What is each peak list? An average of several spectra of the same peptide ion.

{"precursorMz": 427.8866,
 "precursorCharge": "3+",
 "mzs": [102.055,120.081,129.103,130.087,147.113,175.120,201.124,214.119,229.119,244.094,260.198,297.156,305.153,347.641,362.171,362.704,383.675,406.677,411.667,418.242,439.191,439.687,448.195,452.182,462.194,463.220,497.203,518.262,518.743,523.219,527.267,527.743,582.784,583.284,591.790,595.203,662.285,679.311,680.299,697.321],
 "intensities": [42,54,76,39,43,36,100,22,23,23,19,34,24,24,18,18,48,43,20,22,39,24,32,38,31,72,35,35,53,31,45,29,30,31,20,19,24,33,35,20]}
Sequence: VEGGVVDLNTLK and a potassium ion in place of a proton (+37.956 Da), position not fixed by the fragments [90%]
Source protein: Large ribosomal subunit protein uL15 (rplO, P02413); Position in protein: 85-96
Assignments:
E immonium 102.055
y1-H2O+ 129.103
y1-NH3+ 130.087
y1+ 147.113
a2+ 201.124
internal GGV 214.119
b2+ 229.119
internal EGG 244.094
y2+ 260.198
y10-H2O++ 518.262
y10++ 527.267
y11-H2O++ 582.784
y11-NH3++ 583.284
y11++ 591.790

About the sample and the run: Sample origin: Escherichia coli. Peptide fragmentation: HCD.